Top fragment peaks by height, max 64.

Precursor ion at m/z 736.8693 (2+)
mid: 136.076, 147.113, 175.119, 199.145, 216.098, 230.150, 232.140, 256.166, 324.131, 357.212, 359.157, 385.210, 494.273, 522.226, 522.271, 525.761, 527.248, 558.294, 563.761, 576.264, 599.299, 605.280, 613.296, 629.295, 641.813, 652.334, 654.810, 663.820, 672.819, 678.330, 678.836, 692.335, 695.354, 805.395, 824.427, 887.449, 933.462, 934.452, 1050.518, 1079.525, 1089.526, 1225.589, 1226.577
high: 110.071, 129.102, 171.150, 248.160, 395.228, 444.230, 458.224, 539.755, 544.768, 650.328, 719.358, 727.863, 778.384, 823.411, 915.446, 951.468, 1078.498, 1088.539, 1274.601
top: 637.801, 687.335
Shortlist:
  VVGEHQGAHYFTK - 99%
Modified residues: none
Chemical formula: C67H97N19O19
Calculated mass: 1471.7208 Da
Mass error: +2.2 ppm
Bonds covered: 11 of 12
Protein's organism: Cellulophaga lytica
Order taken from the database: G7-A8
Fragment assignments: H immonium at 110.07; y1-H2O+ at 129.10; Y immonium at 136.08; y1+ at 147.11; a2+ at 171.15; b2+ at 199.15; y2-H2O+ at 230.15; y2+ at 248.16; b3+ at 256.17; internal GEH at 324.13; a4+ at 357.21; b4+ at 385.21; y3+ at 395.23; b9++ at 458.22; a5+ at 494.27; b5+ at 522.27; b10++ at 539.76; y9++ at 544.77; y4+ at 558.29; b11++ at 613.30; y11-NH3++ at 629.30; y11++ at 637.80; b6+ at 650.33; b12-H2O++ at 654.81; b12++ at 663.82; y5-NH3+ at 678.33; y12++ at 687.34; y5+ at 695.35; parent-H2O++ at 727.86; b8+ at 778.38; y7-H2O+ at 805.40; y7+ at 823.41; a9+ at 887.45; b9+ at 915.45; y8-H2O+ at 933.46; y8-NH3+ at 934.45; y8+ at 951.47; a10+ at 1050.52; b10+ at 1078.50; y9+ at 1088.54; b11+ at 1225.59; y11+ at 1274.60

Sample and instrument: The study covers Cellulophaga lytica and Pseudosulfitobacter pseudonitzschiae. Conditions of this sample: material: cells from agar colonies; medium: RMAR agar (1.2% agar). Enzymatic digestion was performed using trypsin. Instrument: Orbitrap Exploris 480, HCD.